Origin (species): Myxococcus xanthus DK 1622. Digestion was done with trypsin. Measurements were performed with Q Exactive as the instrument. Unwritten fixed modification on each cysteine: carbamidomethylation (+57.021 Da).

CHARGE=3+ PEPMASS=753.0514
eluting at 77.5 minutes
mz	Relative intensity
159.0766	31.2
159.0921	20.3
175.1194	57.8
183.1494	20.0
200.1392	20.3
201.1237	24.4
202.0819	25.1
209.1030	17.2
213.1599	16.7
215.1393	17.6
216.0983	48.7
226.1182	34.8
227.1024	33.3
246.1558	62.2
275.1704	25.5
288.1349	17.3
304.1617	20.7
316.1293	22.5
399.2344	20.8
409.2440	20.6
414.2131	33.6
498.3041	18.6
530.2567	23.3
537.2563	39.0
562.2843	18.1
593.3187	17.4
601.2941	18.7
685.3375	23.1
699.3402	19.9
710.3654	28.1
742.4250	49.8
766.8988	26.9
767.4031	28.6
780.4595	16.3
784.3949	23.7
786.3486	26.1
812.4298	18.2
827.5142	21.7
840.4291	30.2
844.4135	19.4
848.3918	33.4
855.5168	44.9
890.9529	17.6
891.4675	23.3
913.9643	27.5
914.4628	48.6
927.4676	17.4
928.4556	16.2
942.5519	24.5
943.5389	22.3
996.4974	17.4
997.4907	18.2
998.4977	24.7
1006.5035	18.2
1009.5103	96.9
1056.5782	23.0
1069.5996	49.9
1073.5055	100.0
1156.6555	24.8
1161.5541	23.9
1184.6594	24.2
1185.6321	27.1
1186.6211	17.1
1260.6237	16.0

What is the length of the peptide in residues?
The peptide has 18 residues.

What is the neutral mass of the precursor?
First m/z − 1.00728, then × 3: 2256.132 Da.

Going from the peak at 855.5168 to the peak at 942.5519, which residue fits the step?
The step is 87.0351; serine (S) has residue mass 87.0320 and matches it.

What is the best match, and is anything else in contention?
ELRVPFISNQPQYSM[Oxidation]LYR
Match confidence: near certain, 99%

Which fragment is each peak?
  175.1194 y1
  215.1393 a2
  399.2344 b3
  498.3041 b4
  537.2563 y8^2
  601.2941 y9^2
  685.3375 y5
  742.4250 b6
  784.3949 y6-64
  827.5142 a7
  848.3918 y6
  855.5168 b7
  942.5519 b8
  1009.5103 y8-64
  1056.5782 b9
  1073.5055 y8
  1156.6555 a10
  1184.6594 b10

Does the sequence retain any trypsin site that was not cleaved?
1 skipped, after R3.

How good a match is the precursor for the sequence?
m/z calculated: 753.0527. Resulting error: -1.7 ppm.

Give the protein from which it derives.
Oxidoreductase, aldo/keto reductase family (MXAN_6482, Q1CYB9), residues 167 to 184.

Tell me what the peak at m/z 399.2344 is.
Peak at m/z 399.2344, assigned b3: the first 3 residues (ELR), charge 1+.